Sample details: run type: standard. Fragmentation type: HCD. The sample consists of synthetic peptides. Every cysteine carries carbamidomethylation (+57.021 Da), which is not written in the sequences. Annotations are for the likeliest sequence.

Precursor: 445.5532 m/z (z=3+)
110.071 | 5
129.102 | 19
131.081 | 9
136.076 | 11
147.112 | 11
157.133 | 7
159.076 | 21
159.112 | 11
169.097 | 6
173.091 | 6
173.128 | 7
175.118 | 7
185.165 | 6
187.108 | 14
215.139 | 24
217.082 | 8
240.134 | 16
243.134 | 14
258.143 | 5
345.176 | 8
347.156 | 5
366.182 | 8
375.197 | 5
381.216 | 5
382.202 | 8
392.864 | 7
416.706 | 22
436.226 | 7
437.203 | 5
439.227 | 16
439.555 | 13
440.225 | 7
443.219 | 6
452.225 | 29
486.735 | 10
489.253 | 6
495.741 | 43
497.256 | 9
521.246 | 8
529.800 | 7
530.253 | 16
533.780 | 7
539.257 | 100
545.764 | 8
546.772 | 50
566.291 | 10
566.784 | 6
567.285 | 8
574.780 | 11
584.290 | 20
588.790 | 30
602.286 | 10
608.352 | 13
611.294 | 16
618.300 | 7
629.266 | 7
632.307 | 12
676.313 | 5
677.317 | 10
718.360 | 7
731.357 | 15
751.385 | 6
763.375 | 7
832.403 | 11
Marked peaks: y1 +R 175.118, y5 497.256, y6 +S 584.290, y7 +F 731.357, y7++ 366.182, y8 +T 832.403, y8++ 416.706, y9++ +A 452.225, y10++ +S 495.741, y11++ +S 539.257, y12++ +V 588.790, y12+++ 392.864, y13++ +S 632.307, b2 +AS 159.076, b3 +V 258.143, b4 +S 345.176, y9-H2O++ 443.219, y10-H2O++ 486.735, y11-H2O++ 530.253, b3-H2O 240.134, a2 131.081, SV-CO internal 159.112, SV-H2O internal 169.097, AT internal 173.091, SV internal 187.108, SSAT internal 347.156, immonium H 110.071
Suggested sequence: ASVSSATFSGHGAR
P(correct): 0.99
Chemical formula: C55H87N19O20
Precursor mass error: +0.2 ppm
Intensity explained: 54%
Cleavages seen: 10 of 13